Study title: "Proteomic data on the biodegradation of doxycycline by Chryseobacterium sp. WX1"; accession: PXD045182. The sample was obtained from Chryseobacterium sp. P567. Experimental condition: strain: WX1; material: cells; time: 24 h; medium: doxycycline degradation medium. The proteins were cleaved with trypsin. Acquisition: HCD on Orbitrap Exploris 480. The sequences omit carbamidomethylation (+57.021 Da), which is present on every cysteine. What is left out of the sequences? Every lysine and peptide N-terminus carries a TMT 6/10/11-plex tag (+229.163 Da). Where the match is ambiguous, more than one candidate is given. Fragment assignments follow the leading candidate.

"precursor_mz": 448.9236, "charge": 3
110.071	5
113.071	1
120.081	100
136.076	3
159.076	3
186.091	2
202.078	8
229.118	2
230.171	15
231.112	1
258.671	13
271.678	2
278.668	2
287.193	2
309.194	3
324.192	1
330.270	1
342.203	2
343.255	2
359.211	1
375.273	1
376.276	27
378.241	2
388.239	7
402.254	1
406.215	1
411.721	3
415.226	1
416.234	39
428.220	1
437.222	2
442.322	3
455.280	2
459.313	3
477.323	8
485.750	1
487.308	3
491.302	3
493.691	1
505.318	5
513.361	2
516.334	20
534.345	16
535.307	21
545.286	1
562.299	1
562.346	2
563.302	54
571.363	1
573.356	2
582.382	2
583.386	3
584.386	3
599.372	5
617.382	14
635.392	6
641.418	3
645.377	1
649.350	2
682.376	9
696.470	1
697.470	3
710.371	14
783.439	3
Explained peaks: imm. F at 120.08 | b3 at 563.30 | b2 at 416.23 | y1 at 376.28 | a3 at 535.31 | y3-18 at 516.33 | y3 at 534.35 | whole tag at 230.17 | b4 at 710.37 | y4-18 at 617.38 | y3-18^2 at 258.67 | a4 at 682.38 | y2 at 477.32 | a2 at 388.24 | y4 at 635.39 | y2-18 at 459.31 | y4-18^2 at 309.19 | internal-TG at 159.08 | b1 at 287.19 | b3-18 at 545.29
Candidates:
#1 GEFFTGTK: 99%
Modifications: only the fixed ones; Chemical formula: C57[13C]8H99N11[15N]2O17; Theoretical neutral mass: 1343.7491 Da; Mass error: -0.1 ppm; Explained intensity: 79%; Bond coverage: 7 of 7; Order taken from the database: none